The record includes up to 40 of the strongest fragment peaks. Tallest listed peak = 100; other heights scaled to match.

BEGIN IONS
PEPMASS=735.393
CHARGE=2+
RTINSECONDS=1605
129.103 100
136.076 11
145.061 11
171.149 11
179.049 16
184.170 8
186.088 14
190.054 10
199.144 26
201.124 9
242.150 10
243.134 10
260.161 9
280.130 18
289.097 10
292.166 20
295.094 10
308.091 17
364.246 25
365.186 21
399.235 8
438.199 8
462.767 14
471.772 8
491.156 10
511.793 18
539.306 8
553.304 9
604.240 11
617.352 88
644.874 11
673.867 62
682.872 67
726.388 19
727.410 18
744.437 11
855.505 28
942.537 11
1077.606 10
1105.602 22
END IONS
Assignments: 136.076 imm Y, 201.124 VT internal, 243.134 b2, 292.166 YK internal, 365.186 y3, 399.235 b3, 462.767 b8-H2O(2+), 471.772 b8(2+), 553.304 b9(2+), 617.352 b10(2+), 673.867 b11-H2O(2+), 682.872 b11(2+), 726.388 p-H2O(2+), 727.410 b6, 855.505 b7, 942.537 b8, 1077.606 a9, 1105.602 b9
Candidate: [+42.0106]-SIRVTQKSYKMS - near certain, 99%
Elemental formula: C63H108N18O20S; Protein match: Keratin, type II cytoskeletal 8 (Krt8, P11679); Order taken from the database: S1-I2, V4-Q6

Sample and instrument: Organism(s): Mus musculus. Heat-stabilized tissue extracted with 0.5% acetic acid or 6 M urea, 10 kDa MWCO filtration, C8 StageTips, no reduction/alkylation; nano-LC C18 160 min gradient on Q Exactive/QE HF, top6 HCD DDA. The spectra come from peptides that were not subjected to protease digestion. Fragmentation mode: HCD.